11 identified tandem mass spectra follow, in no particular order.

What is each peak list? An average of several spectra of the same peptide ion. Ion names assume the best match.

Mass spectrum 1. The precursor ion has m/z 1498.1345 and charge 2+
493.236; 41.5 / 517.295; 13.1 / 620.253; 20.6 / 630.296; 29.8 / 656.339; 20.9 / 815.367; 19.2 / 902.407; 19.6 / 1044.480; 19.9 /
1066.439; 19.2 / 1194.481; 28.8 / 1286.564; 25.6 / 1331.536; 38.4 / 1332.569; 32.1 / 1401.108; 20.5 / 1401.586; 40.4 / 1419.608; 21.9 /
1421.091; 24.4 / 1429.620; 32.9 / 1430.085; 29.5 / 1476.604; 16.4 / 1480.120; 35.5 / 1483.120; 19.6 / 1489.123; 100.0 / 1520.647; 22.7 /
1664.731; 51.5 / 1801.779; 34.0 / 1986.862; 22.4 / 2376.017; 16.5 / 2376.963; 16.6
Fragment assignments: parent-18^2 at 1489.123, y_18 at 1664.731, y_5 at 493.236, y_15-18 at 1401.586, b_14 at 1331.536, y_19 at 1801.779, y_31^2 at 1429.620, y_14 at 1332.569, y_6 at 630.296, b_13 at 1194.481, y_31-17^2 at 1421.091, y_16 at 1520.647, y_21 at 1986.862, y_15 at 1419.608, b_7 at 620.253, y_30^2 at 1401.108, y_9 at 902.407, b_12 at 1066.439, y_8 at 815.367, y_25 at 2376.017
Hits:
* HGSGSGHSSSQGQHGSTSGQASSSGQHGSSSR, probable, 90%
Mods: none

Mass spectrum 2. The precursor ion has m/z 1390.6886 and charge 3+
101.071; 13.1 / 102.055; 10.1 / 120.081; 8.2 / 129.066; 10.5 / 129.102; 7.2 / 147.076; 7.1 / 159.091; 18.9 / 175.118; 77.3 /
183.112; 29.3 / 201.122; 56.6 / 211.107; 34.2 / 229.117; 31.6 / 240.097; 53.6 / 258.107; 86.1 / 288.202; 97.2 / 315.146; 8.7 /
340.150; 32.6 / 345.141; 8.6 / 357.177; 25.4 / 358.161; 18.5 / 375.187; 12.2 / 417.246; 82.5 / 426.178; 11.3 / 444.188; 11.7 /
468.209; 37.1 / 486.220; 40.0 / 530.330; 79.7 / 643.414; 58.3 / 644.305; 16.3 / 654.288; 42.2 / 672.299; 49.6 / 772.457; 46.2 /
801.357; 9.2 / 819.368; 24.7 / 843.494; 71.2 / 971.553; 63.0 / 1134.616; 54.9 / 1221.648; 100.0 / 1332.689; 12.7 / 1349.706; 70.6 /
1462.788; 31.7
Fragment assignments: y_10 at 1221.648, y_2 at 288.202, internal EQ at 258.107, y_3 at 417.246, y_4 at 530.330, y_1 at 175.118, y_7 at 843.494, y_11 at 1349.706, y_8 at 971.553, y_5 at 643.414, a_2 at 201.122, y_9 at 1134.616, internal EQ-18 at 240.097, b_5 at 672.299, y_6 at 772.457, b_5-18 at 654.288, b_4 at 486.220, b_4-18 at 468.209, b_2-18 at 211.107, b_3-18 at 340.150, y_12 at 1462.788, b_2 at 229.117, internal VEQ at 357.177, b_6 at 819.368, immonium W at 159.091, b_3 at 358.161, a_5 at 644.305, immonium Q at 101.071, y_11-17 at 1332.689, internal EQW at 444.188, internal EQW-18 at 426.178, a_1 at 102.055, b_6-18 at 801.357, internal QW at 315.146, internal SEQ at 345.141, immonium F at 120.081
Hits:
* EVEQWFTTQTEELNKQVVSSSEQLQSYQAEIIELR, confident, 99%
Mods: none

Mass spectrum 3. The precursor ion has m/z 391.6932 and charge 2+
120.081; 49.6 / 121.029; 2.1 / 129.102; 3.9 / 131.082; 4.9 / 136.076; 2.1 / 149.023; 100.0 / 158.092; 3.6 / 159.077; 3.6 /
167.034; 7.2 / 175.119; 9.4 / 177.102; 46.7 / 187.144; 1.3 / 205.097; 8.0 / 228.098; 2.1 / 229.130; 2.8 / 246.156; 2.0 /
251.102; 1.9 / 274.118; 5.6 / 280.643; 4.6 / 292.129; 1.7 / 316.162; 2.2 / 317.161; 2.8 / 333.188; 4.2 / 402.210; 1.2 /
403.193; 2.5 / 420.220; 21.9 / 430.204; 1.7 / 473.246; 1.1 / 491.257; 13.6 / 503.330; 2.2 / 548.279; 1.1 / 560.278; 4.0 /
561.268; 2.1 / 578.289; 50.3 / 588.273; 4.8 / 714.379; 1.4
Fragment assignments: y_6 at 578.289, immonium F at 120.081, a_2 at 177.102, y_4 at 420.220, y_5 at 491.257, y_1 at 175.119, b_2 at 205.097, b_3-18 at 274.118, internal SA-28 at 131.082, y_6-18^2 at 280.643, y_3 at 333.188, y_6-18 at 560.278, y_1-17 at 158.092, internal SA at 159.077, y_2-17 at 229.130, y_4-17 at 403.193, y_3-17 at 316.162, y_6-17 at 561.268, y_2 at 246.156, b_3 at 292.129, y_4-18 at 402.210, y_5-18 at 473.246
Hits:
* GFSASSAR, confident, 99%
Mods: none

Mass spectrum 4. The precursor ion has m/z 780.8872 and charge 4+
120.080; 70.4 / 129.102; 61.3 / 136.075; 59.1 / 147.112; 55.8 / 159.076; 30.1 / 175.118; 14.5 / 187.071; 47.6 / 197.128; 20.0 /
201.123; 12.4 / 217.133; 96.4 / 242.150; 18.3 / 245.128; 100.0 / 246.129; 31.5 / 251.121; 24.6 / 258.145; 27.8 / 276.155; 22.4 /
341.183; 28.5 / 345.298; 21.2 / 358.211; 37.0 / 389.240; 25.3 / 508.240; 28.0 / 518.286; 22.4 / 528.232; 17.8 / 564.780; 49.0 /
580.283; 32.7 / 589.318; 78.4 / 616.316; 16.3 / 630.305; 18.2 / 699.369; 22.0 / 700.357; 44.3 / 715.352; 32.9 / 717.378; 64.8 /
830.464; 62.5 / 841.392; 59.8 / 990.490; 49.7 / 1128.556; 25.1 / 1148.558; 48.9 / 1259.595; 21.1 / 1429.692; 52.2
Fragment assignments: internal FP at 245.128, internal FP-28 at 217.133, y_5 at 589.318, immonium F at 120.080, y_6 at 717.378, y_7 at 830.464, y_1-18 at 129.102, y_1 at 147.112, b_13 at 1429.692, y_8 at 990.490, b_10^2 at 564.780, y_10 at 1148.558, internal GE at 187.071, y_6-17 at 700.357, internal PFL at 358.211, b_13^2 at 715.352, internal FP+i at 246.129, internal GT at 159.076, b_6-17^2 at 341.183, y_2-18 at 258.145, y_3 at 389.240, b_10 at 1128.556, y_2 at 276.155, y_4 at 518.286, y_6-18 at 699.369, b_11 at 1259.595, internal PV at 197.128, internal LQ at 242.150, b_11^2 at 630.305, internal PVTDD at 528.232, internal VT at 201.123
Hits:
* IPDKFPVTDDMVAPFLGEGTC(+57.02)LQAELEK, probable, 90%
Mods: carbamidomethylation on C21

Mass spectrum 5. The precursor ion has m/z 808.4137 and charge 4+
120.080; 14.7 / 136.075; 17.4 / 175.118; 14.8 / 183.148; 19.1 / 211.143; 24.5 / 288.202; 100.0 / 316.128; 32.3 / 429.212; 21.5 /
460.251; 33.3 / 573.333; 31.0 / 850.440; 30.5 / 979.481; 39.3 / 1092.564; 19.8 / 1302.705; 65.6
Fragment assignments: y_2 at 288.202, y_11 at 1302.705, y_8 at 979.481, y_4 at 460.251, b_2 at 316.128, y_5 at 573.333, y_7 at 850.440, internal PL at 211.143, b_3 at 429.212, y_9 at 1092.564, internal PL-28 at 183.148, immonium Y at 136.075, y_1 at 175.118
Hits:
* WELLQQVNTSTGTNNLEPLLENYIGDLR, probable, 90%
Mods: none

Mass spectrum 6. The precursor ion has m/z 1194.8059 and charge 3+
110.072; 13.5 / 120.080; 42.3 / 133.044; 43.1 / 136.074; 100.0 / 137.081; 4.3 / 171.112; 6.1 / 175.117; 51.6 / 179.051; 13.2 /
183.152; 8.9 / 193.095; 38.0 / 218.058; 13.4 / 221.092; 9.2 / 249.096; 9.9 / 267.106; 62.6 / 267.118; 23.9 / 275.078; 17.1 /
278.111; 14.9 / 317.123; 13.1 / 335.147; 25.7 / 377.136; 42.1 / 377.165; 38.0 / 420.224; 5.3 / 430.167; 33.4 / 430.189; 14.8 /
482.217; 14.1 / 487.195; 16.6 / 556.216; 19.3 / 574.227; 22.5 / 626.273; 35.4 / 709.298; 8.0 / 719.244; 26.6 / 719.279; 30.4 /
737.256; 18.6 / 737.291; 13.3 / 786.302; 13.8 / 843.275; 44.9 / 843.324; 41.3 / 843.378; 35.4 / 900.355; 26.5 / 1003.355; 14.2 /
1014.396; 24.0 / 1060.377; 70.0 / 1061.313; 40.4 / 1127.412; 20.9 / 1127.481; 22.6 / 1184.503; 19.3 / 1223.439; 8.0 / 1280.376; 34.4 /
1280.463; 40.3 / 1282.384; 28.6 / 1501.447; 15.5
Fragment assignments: immonium Y at 136.074, y_9 at 1060.377, b_2 at 267.106, y_1 at 175.117, immonium C(cam) at 133.044, immonium F at 120.080, y_7 at 843.324, y_11 at 1280.463, internal YG-28 at 193.095, y_5 at 626.273, b_6-18 at 719.279, b_7 at 900.355, y_2 at 335.147, b_9 at 1014.396, b_10 at 1127.481, b_5 at 574.227, b_5-18 at 556.216, b_11 at 1184.503, internal C(+57.02)GG at 275.078, b_4 at 487.195, internal YGG at 278.111, y_8 at 1003.355, y_3 at 482.217, y_6 at 786.302, immonium H at 110.072, internal C(+57.02)G at 218.058, b_6 at 737.291, b_2-18 at 249.096, internal YG at 221.092, y_10 at 1223.439, a_6 at 709.298, internal GL at 171.112, immonium Y+i at 137.081
Hits:
* (+42.01)-SHYGSYYGGLGYSC(+57.02)GGFGGLGYGYGC(+57.02)GC(+57.02)GSFC(+57.02)R, confident, 99%
Mods: acetylation on the N-terminus, carbamidomethylation on C14, carbamidomethylation on C26, carbamidomethylation on C28 and carbamidomethylation on C32

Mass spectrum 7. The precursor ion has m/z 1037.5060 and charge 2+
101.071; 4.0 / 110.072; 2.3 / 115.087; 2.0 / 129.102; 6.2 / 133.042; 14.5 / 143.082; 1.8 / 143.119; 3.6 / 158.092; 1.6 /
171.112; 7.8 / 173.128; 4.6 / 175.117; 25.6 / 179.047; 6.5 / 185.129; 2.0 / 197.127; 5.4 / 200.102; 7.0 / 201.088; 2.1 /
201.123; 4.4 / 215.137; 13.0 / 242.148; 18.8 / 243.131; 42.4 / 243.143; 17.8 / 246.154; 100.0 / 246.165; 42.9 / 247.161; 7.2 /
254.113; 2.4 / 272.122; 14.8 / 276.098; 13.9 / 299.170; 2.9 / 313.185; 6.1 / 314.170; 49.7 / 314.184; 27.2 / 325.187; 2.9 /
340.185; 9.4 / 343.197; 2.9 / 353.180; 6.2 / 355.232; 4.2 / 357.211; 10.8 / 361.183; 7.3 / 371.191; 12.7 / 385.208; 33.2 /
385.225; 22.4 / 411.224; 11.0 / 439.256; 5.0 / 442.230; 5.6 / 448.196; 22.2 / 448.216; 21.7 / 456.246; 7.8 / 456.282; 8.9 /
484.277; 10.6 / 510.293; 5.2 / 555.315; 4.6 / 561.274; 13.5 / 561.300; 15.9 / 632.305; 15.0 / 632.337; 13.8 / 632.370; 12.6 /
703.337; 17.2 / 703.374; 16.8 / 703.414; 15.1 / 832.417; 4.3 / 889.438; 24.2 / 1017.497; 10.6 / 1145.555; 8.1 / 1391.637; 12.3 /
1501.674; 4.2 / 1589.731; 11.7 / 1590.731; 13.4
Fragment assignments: y_2 at 246.154, b_3 at 314.170, b_2 at 243.131, b_4 at 385.208, y_1 at 175.117, y_4 at 448.216, internal AAV at 242.148, y_7 at 703.374, y_5 at 561.300, internal EAA at 272.122, y_6 at 632.337, y_15 at 1590.731, a_2 at 215.137, internal EAAV at 371.191, y_13 at 1391.637, a_4 at 357.211, b_5 at 484.277, a_5 at 456.282, internal AV at 171.112, y_3 at 361.183, y_2+i at 247.161, internal AQ at 200.102, internal AAVA at 313.185, b_6 at 555.315, internal LS-28 at 173.128, internal LS at 201.123, y_8 at 832.417, immonium Q at 101.071, internal AV-28 at 143.119, internal VAQ at 299.170, internal AALS at 343.197, internal EAA-18 at 254.113, internal EA at 201.088, internal AL at 185.129, internal AA-28 at 115.087, internal AA at 143.082, y_1-17 at 158.092
Hits:
* LEAAVAQSEQQSEAALSDAR, confident, 99%
Mods: none

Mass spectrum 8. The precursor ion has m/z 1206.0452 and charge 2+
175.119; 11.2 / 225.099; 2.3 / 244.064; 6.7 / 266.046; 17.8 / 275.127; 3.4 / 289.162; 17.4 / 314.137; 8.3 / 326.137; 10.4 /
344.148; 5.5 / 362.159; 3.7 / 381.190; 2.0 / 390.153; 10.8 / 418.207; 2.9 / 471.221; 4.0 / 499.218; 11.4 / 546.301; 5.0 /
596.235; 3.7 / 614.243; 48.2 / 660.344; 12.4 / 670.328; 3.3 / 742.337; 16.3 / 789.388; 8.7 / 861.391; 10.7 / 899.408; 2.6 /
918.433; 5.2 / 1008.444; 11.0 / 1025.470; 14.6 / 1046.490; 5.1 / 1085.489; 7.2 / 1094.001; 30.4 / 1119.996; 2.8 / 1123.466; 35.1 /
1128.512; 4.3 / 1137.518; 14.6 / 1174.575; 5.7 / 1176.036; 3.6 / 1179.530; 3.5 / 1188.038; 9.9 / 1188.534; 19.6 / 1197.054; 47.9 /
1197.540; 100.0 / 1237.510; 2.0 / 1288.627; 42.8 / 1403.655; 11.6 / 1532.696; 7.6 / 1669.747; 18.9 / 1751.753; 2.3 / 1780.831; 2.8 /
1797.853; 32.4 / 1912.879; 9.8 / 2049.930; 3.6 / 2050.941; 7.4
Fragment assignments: parent-17^2 at 1197.540, b_5 at 614.243, y_10 at 1288.627, b_9 at 1123.466, y_14 at 1797.853, y_17^2 at 1094.001, y_13 at 1669.747, y_2 at 289.162, b_6 at 742.337, y_18^2 at 1137.518, y_16^2 at 1025.470, y_5 at 660.344, y_11 at 1403.655, b_4 at 499.218, y_1 at 175.119, b_8 at 1008.444, internal HHD at 390.153, b_7-18 at 861.391, y_15 at 1912.879, y_6 at 789.388, y_12 at 1532.696, y_16+i at 2050.941, y_17-17^2 at 1085.489, y_9 at 1174.575, b_3-18 at 344.148, y_7 at 918.433, y_8 at 1046.490, y_4 at 546.301, y_18-18^2 at 1128.512, a_4 at 471.221, b_3 at 362.159, b_5-18 at 596.235, y_16 at 2049.930, internal HH at 275.127, y_3 at 418.207, y_14-17 at 1780.831, b_14 at 1751.753, b_2 at 225.099, b_10 at 1237.510, internal HDK at 381.190
Hits:
* HSHHDKHEDNKQEENKENR, confident, 99%
Mods: none

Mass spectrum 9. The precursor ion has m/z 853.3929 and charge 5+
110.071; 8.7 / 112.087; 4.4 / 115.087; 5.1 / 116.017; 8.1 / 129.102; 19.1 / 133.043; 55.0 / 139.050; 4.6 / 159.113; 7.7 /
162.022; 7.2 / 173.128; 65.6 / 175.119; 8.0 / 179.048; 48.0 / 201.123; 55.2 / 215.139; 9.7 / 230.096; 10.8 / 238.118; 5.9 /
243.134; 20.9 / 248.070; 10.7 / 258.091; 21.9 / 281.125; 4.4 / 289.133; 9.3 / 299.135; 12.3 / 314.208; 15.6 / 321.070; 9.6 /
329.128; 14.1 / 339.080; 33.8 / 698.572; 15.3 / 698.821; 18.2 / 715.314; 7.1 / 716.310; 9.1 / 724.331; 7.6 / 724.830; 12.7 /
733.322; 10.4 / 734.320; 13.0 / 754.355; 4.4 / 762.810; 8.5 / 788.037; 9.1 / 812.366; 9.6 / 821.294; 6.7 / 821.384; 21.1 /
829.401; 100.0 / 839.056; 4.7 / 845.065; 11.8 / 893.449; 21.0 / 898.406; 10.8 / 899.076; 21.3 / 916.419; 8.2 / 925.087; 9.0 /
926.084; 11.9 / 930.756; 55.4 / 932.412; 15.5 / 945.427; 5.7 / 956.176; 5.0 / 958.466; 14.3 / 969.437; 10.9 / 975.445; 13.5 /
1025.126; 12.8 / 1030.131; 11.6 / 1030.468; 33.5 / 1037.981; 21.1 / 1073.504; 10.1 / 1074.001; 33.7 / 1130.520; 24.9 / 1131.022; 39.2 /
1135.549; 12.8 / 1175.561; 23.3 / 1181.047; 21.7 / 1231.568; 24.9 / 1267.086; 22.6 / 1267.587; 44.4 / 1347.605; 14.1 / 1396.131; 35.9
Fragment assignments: a_2 at 173.128, y_25^3 at 930.756, b_2 at 201.123, immonium C(cam) at 133.043, y_23^2+i at 1267.587, y_20^2+i at 1131.022, y_28^3+i at 1030.468, y_20^2 at 1130.520, y_22^2 at 1231.568, b_10 at 1175.561, y_23^2 at 1267.086, internal PC(+57.02) at 258.091, y_21^2 at 1181.047, y_22^3 at 821.384, y_18^2 at 1037.981, y_16^2 at 893.449, internal LE at 243.134, b_3 at 314.208, internal PC(+57.02)A at 329.128, y_13^2+i at 724.830, internal PSN at 299.135, y_23^3 at 845.065, y_28^3 at 1030.131, y_24^3 at 898.406, internal PC(+57.02)-28 at 230.096, internal SC(+57.02) at 248.070, y_19^2 at 1073.504, internal LE-28 at 215.139, internal C(+57.02)K at 289.133, y_1 at 175.119, y_13^2 at 724.331, immonium R-17 at 112.087, internal PSN-18 at 281.125
Hits:
* SLLESEDC(+57.02)KLPSNPC(+57.02)ATTNAC(+57.02)EKPIGSC(+57.02)VTNPC(+57.02)GPRSR, probable, 90%
Mods: carbamidomethylation on C8, carbamidomethylation on C15, carbamidomethylation on C21, carbamidomethylation on C28 and carbamidomethylation on C33

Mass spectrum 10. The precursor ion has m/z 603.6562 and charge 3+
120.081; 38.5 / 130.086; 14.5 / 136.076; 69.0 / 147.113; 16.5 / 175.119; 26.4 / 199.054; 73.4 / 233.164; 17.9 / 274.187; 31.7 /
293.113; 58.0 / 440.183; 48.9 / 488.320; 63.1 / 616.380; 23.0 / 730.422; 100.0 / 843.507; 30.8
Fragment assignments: y_6 at 730.422, immonium Y at 136.076, y_4 at 488.320, b_2 at 293.113, b_3 at 440.183, immonium F at 120.081, y_7 at 843.507, y_1 at 175.119, y_5 at 616.380
Hits:
* YEFILNDALNQSIIR, confident, 99%
Mods: none

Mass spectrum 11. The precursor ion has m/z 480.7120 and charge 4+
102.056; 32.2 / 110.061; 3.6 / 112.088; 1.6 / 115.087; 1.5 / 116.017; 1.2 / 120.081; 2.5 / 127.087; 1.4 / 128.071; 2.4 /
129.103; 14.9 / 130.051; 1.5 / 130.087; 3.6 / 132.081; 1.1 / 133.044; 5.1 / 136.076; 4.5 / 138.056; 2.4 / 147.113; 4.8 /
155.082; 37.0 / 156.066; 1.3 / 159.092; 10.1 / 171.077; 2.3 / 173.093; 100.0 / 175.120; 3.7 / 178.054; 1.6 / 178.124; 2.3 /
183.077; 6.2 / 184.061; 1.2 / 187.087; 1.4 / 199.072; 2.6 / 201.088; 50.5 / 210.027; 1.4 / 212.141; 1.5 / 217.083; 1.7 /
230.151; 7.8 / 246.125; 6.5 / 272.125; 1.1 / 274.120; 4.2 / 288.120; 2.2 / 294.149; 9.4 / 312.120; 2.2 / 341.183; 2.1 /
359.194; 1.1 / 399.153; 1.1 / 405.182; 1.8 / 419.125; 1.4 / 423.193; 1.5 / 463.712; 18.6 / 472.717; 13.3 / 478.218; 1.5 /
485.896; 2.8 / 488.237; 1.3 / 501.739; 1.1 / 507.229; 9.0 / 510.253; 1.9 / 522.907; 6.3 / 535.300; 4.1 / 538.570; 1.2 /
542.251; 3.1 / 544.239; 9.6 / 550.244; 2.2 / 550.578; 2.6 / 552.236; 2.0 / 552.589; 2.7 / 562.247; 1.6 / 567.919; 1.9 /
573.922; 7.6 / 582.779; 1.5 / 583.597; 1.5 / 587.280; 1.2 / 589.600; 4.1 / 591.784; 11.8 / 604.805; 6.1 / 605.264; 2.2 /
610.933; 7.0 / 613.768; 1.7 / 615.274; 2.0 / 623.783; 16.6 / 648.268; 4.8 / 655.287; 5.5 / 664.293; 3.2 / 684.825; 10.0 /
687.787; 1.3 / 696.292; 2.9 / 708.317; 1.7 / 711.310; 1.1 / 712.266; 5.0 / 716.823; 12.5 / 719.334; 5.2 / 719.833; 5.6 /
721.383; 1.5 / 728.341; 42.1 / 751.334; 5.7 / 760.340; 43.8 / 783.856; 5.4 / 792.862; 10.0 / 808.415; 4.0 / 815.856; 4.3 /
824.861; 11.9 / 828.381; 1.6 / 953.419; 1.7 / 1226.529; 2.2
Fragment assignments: a_2 at 173.093, b_2 at 201.088, y_11^2 at 760.340, y_11-64^2 at 728.341, immonium E at 102.056, y_9^2 at 623.783, y_1-18 at 129.103, y_10^2 at 716.823, y_12^2 at 824.861, y_9-64^2 at 591.784, immonium W at 159.092, y_12-64^2 at 792.862, y_10-64^2 at 684.825, y_2 at 294.149, y_11^3 at 507.229, y_2-64 at 230.151, y_13^3 at 573.922, internal SW-28 at 246.125, b_2-18 at 183.077, y_11-18^2 at 751.334, immonium C(cam) at 133.044, y_5 at 712.266, y_1 at 147.113, y_5-64 at 648.268, immonium Y at 136.076, y_12-18^2 at 815.856, internal SW at 274.120, internal YRSK at 535.300, y_1-17 at 130.087, y_8^2 at 542.251, internal ES-18 at 199.072, y_12^3+i at 550.578, internal AES at 288.120, y_12^3 at 550.244, y_9-17^2 at 615.274, y_4 at 552.236, y_8-64^2 at 510.253, y_3-18 at 405.182, internal ES at 217.083, y_10-17^2 at 708.317, immonium R-17 at 112.088, y_3 at 423.193, y_10^3 at 478.218, internal C(+57.02)EE at 419.125, y_4-64 at 488.237, b_3 at 272.125, y_3-64 at 359.194
Hits:
* AEAESWYRSKC(+57.02)EEM(+15.99)K, confident, 99%
Mods: carbamidomethylation on C11 and oxidation on M14

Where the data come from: This sample is of Homo sapiens origin. MS2 fragmentation method: HCD.